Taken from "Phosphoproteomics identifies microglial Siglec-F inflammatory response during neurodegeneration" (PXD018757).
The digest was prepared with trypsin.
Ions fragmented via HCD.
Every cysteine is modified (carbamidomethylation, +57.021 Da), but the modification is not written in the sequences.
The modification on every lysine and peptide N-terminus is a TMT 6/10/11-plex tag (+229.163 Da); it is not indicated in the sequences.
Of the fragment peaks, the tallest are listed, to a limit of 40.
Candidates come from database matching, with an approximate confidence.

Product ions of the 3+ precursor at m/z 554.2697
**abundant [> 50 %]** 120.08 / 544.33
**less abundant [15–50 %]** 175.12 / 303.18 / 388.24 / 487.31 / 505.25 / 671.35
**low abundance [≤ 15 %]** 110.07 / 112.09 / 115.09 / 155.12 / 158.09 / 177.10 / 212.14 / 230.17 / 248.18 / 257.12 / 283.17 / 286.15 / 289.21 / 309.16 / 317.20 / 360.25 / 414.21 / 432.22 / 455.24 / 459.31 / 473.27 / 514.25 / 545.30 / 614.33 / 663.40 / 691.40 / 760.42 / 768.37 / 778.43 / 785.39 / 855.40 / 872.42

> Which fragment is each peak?
m/z 112.09: imm. R-NH3
m/z 120.08: imm. F
m/z 158.09: y1-NH3
m/z 175.12: y1
m/z 230.17: cleaved tag
m/z 286.15: y2-NH3
m/z 289.21: a1
m/z 303.18: y2
m/z 317.20: b1
m/z 360.25: a2
m/z 388.24: b2
m/z 414.21: y3-H2O
m/z 432.22: y3
m/z 459.31: a3
m/z 487.31: b3
m/z 544.33: b4
m/z 545.30: y4
m/z 614.33: y5-H3PO4
m/z 663.40: a5
m/z 671.35: y6-H3PO4
m/z 691.40: b5
m/z 760.42: b6-H2O
m/z 778.43: b6
m/z 785.39: y7-H3PO4
m/z 872.42: y8-H3PO4

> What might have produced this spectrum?
1) SAVGFSNGS(ph)LEQR [99%]

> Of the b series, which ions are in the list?
b1, b2, b3, b4, b5 and b6.

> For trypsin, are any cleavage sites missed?
Count: 0.

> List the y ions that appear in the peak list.
y1, y2, y3 and y4.

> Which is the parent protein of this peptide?
G-protein coupled receptor family C group 5 member B (Gprc5b, Q923Z0), residues 347 to 359.